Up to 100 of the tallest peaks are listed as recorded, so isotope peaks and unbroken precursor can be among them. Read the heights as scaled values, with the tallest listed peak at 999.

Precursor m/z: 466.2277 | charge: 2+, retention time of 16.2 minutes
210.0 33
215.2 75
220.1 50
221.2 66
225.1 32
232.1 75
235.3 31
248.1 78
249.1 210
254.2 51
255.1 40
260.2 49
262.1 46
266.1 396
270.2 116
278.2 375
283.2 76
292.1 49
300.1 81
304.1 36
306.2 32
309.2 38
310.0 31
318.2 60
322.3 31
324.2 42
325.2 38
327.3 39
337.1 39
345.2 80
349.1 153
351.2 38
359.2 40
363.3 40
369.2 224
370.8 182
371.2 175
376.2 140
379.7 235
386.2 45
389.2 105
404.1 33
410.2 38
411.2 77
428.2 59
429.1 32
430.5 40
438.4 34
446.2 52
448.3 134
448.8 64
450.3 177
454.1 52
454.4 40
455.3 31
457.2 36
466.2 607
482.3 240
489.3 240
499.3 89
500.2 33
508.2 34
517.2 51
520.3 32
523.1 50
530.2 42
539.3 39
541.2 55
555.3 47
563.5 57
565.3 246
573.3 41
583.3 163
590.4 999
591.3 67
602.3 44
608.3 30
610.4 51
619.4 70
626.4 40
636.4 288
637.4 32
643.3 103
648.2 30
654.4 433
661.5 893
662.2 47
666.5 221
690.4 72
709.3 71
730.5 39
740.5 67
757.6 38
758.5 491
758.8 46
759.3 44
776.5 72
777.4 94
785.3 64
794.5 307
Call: HQCITAMK 0.99
Modified residues: none
Molecular formula: C38H66N12O11S2
Calculated mass: 930.4415 Da
Cleavages seen: 7 of 7
From protein: Nuclear pore complex protein Nup98-Nup96 (NUP98, P52948)
Protein positions: 186-193
Taxon: Homo sapiens
Measured neutral mass: 930.441 Da
Residues whose order the peaks leave open: none
Annotated peaks: b2-H2O (248.1), b2-NH3 (249.1), y2-H2O (260.2), b2 (266.1), y2 (278.2), y3 (349.1), b3-H2O (351.2), b3 (369.2), y4 (450.3), b4 (482.3), y5 (563.5), b5-H2O (565.3), b5 (583.3), b6-H2O (636.4), b6 (654.4), y6 (666.5), y7-H2O (776.5), y7-NH3 (777.4), b7 (785.3), y7 (794.5)

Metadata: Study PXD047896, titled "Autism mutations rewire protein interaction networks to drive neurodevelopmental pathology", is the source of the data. In terms of species, the sample is from Homo sapiens. Sample details: method: Orbitrap Fusion Lumos, label-free. Enzyme used for proteolysis: trypsin. Fragmentation used: HCD. Fragment masses are of low resolution, good to about 0.5 m/z.